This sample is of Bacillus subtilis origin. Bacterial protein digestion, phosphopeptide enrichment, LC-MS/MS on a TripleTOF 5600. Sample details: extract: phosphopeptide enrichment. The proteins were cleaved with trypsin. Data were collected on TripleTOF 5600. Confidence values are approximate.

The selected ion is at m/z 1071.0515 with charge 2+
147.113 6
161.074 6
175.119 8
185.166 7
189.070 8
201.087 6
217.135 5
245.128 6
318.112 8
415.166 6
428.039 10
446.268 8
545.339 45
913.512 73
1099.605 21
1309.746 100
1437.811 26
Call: GMEAVDTGAPISVPVGDVTLGR 90%
Theoretical neutral mass: 2140.0834 Da | Error: +2.3 ppm | Intensity explained: 89% | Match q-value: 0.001 | Protein match: ATP synthase subunit beta (atpD, P37809) | Residues: 73-94 | Protein's organism: Bacillus subtilis | Observed mass: 2140.088 Da | Order taken from the database: G1-M2, A4-T7, G8-A9, P10-I11, S12-V13, P14-D17, T19-G21
Assignments:
m/z 161.074: a2+
m/z 175.119: y1+
m/z 189.070: b2+
m/z 201.087: internal-EA
m/z 318.112: b3+
m/z 446.268: y4+
m/z 545.339: y5+
m/z 913.512: y9+
m/z 1099.605: y11+
m/z 1309.746: y13+
m/z 1437.811: y15+